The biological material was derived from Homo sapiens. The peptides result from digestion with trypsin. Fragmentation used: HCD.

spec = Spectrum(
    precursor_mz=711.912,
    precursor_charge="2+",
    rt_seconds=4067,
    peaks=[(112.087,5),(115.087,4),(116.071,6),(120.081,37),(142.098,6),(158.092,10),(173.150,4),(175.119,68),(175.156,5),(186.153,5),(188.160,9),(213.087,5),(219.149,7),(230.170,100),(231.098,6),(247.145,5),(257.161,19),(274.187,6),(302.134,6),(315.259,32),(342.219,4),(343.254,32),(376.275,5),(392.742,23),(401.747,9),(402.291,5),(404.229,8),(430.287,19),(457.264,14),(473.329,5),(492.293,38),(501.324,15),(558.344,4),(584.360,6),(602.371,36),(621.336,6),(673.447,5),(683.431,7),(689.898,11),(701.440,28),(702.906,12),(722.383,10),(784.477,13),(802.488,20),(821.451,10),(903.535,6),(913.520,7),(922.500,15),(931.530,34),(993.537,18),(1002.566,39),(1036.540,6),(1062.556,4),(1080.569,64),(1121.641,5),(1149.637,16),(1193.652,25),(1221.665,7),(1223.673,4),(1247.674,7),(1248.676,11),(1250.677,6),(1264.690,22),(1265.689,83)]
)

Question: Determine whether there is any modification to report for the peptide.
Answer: Yes. Present: a TMT 6/10/11-plex tag on the N-terminus and oxidation on M6.

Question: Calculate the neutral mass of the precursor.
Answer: First m/z − 1.00728, then × 2: 1421.809 Da.

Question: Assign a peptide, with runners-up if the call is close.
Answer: (tmt)-LSRPTM(ox)AFVR (fairly high, 90%)

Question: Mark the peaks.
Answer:
112.09	immonium R-NH3
120.08	immonium F
158.09	y1-NH3
175.12	y1
219.15	int(FV-CO)
230.17	tag ion
247.15	int(FV)
257.16	y2-NH3
274.19	y2
315.26	a1
343.25	b1
392.74	b5++
402.29	a2
404.23	y3-NH3
430.29	b2
457.26	b6-H2O++
492.29	y4
683.43	b4
702.91	precursor-H2O++
784.48	b5
913.52	b6-H2O
931.53	b6
993.54	y8
1002.57	b7
1062.56	y9-H2O
1080.57	y9
1121.64	a8
1149.64	b8
1248.68	b9

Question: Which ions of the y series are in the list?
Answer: y1, y2, y4, y8 and y9.